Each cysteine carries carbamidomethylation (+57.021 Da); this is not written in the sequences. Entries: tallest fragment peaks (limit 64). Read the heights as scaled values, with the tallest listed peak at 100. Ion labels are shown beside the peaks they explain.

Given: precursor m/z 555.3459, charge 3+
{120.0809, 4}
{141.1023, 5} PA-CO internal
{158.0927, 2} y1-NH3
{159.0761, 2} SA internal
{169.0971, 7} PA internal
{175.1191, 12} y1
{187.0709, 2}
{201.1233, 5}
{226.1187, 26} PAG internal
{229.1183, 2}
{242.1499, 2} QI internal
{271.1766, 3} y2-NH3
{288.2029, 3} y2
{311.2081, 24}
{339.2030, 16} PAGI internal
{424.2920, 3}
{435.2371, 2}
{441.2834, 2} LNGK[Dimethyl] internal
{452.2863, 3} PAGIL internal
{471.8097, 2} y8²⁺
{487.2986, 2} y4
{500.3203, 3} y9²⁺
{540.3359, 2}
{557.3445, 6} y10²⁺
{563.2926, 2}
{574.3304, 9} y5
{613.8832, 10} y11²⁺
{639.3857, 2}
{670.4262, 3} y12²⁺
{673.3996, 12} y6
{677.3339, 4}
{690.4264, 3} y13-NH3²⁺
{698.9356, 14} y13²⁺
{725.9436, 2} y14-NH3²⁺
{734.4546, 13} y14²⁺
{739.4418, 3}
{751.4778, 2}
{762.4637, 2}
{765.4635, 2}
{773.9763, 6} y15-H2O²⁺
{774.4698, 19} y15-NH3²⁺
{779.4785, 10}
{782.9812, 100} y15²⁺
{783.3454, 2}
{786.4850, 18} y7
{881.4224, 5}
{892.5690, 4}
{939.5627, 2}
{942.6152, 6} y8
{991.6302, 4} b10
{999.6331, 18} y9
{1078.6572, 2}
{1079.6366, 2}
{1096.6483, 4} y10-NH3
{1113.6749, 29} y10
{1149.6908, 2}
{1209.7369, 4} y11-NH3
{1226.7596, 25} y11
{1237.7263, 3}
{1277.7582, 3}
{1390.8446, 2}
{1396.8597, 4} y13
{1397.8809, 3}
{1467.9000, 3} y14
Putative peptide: [Dimethyl]-APAGILNGK[Dimethyl]LVSAQIR [0.90]
Theoretical neutral mass: 1663.0145 Da | Precursor mass error: +0.8 ppm | Intensity explained: 80% | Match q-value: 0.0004 | Protein: C-1-tetrahydrofolate synthase, cytoplasmic (Mthfd1, Q922D8) | Residues: 2-17 | Species: Mus musculus | Observed mass: 1663.016 Da

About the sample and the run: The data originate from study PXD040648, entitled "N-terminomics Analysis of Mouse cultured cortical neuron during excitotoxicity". The sample was taken from Mus musculus. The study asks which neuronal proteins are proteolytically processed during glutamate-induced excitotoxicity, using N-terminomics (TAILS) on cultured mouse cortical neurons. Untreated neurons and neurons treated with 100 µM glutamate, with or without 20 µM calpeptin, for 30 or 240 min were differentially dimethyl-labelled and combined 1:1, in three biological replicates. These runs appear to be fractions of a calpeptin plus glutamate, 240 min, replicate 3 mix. Recorded for this sample: strain: C57BL/6; material: primary cortical neurons (embryonic, 7 days in vitro); medium: neurobasal medium with B27; extract: N-terminal peptide enrichment (TAILS); fraction: fraction 1. enzyme=trypsin. Tandem mass spectra were obtained on LTQ Orbitrap by means of HCD fragmentation.